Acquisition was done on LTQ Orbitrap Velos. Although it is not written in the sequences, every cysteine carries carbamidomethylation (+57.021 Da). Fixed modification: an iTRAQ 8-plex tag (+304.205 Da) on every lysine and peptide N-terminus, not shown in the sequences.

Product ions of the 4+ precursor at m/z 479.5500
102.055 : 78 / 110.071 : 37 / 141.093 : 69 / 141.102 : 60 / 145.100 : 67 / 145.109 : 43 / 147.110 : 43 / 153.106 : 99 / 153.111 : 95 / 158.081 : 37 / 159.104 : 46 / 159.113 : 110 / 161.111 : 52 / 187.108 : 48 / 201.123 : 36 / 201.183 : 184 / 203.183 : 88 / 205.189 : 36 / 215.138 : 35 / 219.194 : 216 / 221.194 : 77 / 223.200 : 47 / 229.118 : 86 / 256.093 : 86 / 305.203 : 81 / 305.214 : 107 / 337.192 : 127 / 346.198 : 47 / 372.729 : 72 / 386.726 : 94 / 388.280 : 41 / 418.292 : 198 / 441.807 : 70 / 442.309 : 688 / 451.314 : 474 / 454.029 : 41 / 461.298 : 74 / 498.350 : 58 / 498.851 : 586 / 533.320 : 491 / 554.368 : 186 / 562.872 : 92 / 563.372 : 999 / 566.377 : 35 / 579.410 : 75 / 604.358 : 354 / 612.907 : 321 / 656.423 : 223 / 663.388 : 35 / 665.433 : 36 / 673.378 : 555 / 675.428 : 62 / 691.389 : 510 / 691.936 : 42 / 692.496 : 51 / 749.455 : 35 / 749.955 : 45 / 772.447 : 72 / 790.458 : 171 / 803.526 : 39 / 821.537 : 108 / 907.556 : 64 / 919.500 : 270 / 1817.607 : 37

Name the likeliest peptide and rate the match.
LDASVELKK
Confidence in the match: confident
Alternatives: none in contention

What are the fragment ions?
imm E = 102.055, int(SV-CO) = 159.113, int(SV) = 187.108, int(VE-CO) = 201.123, int(VE) = 229.118, cleaved tag = 305.214, b1 = 418.292, y2++ = 442.309, y1 = 451.314, y3++ = 498.851, b2 = 533.320, y4-H2O++ = 554.368, y4++ = 563.372, b3 = 604.358, y5++ = 612.907, y6++ = 656.423, a4 = 663.388, b4-H2O = 673.378, int(ELK) = 675.428, b4 = 691.389, y7++ = 691.936, y8++ = 749.455, y8++ M+1 = 749.955, b5-H2O = 772.447, b5 = 790.458, b6 = 919.500

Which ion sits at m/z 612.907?
You are looking at y5++ at m/z 612.907, which corresponds to the last 5 residues (VELKK), charge 2+.